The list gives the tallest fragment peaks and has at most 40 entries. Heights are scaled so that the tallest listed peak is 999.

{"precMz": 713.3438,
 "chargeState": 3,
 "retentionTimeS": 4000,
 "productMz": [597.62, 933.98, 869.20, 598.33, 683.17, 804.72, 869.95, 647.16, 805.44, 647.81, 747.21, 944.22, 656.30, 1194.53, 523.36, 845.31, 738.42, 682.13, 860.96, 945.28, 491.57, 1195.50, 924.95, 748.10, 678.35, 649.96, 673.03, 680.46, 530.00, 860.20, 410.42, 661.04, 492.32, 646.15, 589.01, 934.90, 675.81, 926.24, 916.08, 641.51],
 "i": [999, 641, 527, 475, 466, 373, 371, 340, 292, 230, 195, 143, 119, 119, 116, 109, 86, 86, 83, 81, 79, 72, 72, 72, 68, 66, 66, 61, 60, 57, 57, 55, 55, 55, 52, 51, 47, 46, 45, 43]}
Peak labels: 410.42 -> y3 +K[+4.0251]PR[+6.0201] | 523.36 -> y4 +I | 1194.53 -> y10 | 597.62 -> y10++ | 647.16 -> y11++ +V | 683.17 -> y12++ +A | 747.21 -> y13++ +E | 804.72 -> y14++ +D | 869.20 -> y15++ +E | 933.98 -> y16++ +E | 656.30 -> y17+++ +V | 530.00 -> b5 | 845.31 -> b8 +DEA | 944.22 -> b9 +V | 738.42 -> y13-H2O++ | 924.95 -> y16-H2O++ | 926.24 -> b9-H2O | 945.28 -> b9 M+1 | 1195.50 -> y10 M+1
Interpretation: GDVEEDEAVPDSEQDIK[+4.0251]PR[+6.0201], secure, 99%
Calculated mass: 2137.0056 Da
Precursor mass error: +1.8 ppm
Share of listed intensity explained: 66%
Cleavages seen: 10 of 18
Source protein: Transportin-2 (TNPO2, O14787)
Residues: 318-336
Precursor neutral mass: 2137.010 Da

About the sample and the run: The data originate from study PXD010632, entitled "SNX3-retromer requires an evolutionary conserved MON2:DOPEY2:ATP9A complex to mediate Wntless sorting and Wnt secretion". Sample: Homo sapiens. Recorded for this sample: strain: RPE-1; material: cell lysate; extract: GFP nanotrap immunoprecipitation; silac channels: GFP (light), GFP-SNX3 (medium), GFP-SNX12 (heavy). Digestion protease: trypsin. The mass spectrometer used was LTQ Orbitrap Velos, with CID as the fragmentation method. Low-resolution MS/MS; allow 0.5 m/z on fragment masses.